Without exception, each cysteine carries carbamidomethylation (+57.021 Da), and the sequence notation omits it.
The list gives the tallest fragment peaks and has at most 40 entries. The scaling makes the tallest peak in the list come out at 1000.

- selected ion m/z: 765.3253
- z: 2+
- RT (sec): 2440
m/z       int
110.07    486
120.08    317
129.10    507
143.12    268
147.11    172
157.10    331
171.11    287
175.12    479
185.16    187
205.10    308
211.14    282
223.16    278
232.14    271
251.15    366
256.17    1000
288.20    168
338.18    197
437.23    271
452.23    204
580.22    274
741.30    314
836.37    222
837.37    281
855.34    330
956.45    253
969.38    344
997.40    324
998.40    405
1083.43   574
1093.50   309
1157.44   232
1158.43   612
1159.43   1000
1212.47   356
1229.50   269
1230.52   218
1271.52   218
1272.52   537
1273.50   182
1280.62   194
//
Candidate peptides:
1. FGLENNNCENYR (prob. 0.99)
PTMs: only the fixed ones
Molecular formula: C63H92N20O23S
Mass error: -0.3 ppm
Share of listed intensity explained: 25%
Observed mass: 1528.636 Da
Order taken from the database: F1-G2, C8-E9
Matched peaks: y8 (1083.43), y1 (175.12), y9 (1212.47), y7 (969.38), y6 (855.34), immonium F (120.08), y5 (741.30), b2 (205.10), y3 (452.23), y2 (338.18)

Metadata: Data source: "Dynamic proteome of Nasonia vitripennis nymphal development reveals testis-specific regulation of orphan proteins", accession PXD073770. This one is from Nasonia vitripennis. For digestion, trypsin was used. Instrument for these spectra: Q Exactive HF.